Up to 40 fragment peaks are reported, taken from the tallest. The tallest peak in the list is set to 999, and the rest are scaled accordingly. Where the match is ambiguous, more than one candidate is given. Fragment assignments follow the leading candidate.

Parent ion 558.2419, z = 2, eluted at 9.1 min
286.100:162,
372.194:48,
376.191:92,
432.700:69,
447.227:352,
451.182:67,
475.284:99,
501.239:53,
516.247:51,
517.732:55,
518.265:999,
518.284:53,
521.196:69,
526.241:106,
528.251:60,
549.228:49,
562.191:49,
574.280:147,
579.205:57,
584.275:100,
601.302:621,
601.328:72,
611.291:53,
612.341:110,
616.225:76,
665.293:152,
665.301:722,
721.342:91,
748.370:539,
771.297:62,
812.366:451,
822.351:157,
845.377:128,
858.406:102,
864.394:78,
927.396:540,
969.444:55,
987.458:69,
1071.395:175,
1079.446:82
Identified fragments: 376.191 y3+; 447.227 y4+; 518.265 y5+; 665.301 y6+; 812.366 y7+; 927.396 y8+; 451.182 b4+; 501.239 y5-NH3+; 601.302 y6-CH4SO+; 748.370 y7-CH4SO+; 286.100 b3-H2O+; 526.241 parent-CH4SO++; 549.228 parent-H2O++
Likeliest peptide: STDFM(ox)AANSR
Estimated confidence: high, 99%
Elemental formula: C44H70N14O18S | Calculated monoisotopic mass: 1114.4713 Da | Bond coverage: 6 of 9 | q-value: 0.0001 | Protein: Heme-binding protein 2 (A0A8C9XB23) | Position in protein: 62-71

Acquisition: The digesting enzyme was trypsin. The measurements were made on timsTOF Pro.